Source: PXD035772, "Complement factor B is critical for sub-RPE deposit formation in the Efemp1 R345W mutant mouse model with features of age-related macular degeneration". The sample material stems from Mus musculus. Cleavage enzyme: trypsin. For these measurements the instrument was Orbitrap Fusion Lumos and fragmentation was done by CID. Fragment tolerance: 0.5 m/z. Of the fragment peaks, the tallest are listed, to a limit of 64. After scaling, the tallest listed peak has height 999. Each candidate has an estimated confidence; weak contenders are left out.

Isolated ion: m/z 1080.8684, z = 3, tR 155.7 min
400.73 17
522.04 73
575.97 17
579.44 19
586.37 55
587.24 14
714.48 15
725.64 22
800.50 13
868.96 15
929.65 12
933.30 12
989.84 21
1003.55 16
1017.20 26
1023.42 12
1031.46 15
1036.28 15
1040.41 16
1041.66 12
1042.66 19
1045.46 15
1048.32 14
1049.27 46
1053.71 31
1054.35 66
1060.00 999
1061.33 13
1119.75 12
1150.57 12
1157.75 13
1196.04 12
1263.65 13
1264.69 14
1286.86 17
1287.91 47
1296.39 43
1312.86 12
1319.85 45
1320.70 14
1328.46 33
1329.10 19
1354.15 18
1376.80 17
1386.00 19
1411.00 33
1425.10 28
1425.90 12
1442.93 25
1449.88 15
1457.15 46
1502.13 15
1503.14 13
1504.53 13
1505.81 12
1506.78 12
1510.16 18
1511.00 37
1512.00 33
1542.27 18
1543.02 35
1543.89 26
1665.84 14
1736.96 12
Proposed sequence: [+229.1629]-QLDQC[+57.0215]EM[+15.9949]ILQASEYEDLENK[+229.1629]PGR, probability 99%
Modified residues: a TMT 6/10/11-plex tag on the N-terminus, carbamidomethylation on C5, oxidation on M7 and a TMT 6/10/11-plex tag on K20; Chemical formula: C131[13C]8H224N34[15N]2O48S2; Error: -0.3 ppm; Cleavages seen: 5 of 22; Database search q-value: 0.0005; Protein: 5'-deoxynucleotidase HDDC2 (Hddc2, Q3SXD3); Observed mass: 3239.583 Da; Order not shown by the fragments: Q1-D3, Q4-I8, L9-E13, Y14-D16, L17-K20, P21-R23
Fragment ions: y7++ = 522.04, y10++ = 725.64, y15++ = 989.84, y20++ = 1328.46, b3+ = 586.37, b20++ = 1457.15, b3+ isotope = 587.24